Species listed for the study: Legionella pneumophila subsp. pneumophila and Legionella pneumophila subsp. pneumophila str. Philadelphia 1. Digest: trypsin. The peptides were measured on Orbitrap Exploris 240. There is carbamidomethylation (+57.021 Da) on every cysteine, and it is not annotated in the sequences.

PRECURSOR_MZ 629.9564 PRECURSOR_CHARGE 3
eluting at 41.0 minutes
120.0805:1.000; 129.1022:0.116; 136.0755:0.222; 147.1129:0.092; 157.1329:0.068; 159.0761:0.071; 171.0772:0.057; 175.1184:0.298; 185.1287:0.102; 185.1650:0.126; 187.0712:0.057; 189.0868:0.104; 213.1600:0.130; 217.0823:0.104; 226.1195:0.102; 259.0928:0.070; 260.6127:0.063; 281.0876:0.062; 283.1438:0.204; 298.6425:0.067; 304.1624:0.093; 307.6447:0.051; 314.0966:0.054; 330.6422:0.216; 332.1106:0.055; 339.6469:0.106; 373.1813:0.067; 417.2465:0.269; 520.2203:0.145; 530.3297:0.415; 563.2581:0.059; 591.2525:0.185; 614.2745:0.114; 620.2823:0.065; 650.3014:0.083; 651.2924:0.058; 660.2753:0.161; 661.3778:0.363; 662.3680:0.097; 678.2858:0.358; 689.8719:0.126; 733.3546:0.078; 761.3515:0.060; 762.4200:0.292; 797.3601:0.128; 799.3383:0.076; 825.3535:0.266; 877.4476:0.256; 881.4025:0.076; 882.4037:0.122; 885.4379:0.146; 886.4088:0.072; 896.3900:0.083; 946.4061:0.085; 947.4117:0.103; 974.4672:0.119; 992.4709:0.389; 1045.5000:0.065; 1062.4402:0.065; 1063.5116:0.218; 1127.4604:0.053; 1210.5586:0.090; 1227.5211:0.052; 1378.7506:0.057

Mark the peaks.
y(1) 175.1184
y(2) 304.1624
y(3) 417.2465
y(4) 530.3297
y(5) 661.3778
y(6) 762.4200
y(7) 877.4476
y(8) 992.4709
y(9) 1063.5116
y(10) 1210.5586
b(3) 373.1813
b(4) 520.2203
b(4)^2 260.6127
b(5) 591.2525
b(6) 678.2858
b(6)^2 339.6469
b(7) 825.3535
b(8) 896.3900
y(8)-H2O 974.4672
y(9)-H2O 1045.5000
b(6)-H2O 660.2753
b(6)-H2O^2 330.6422
a(5) 563.2581
a(7) 797.3601
internal AS 159.0761
internal AD 187.0712
internal ES-CO 189.0868
internal ES 217.0823
internal DDT-H2O 314.0966
internal DDT 332.1106
Imm-F 120.0805

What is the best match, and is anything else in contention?
RESM(+15.99)ASFADDTMIIER
Reliability: very strong

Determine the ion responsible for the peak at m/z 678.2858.
m/z 678.2858 is labelled b(6), which refers to the first 6 residues (RESMAS), charge 1+.

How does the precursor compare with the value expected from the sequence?
Theory gives m/z 629.9574; the error is then -1.5 ppm.

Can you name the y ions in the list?
y1, y2, y3, y4, y5, y6, y7, y8, y9 and y10.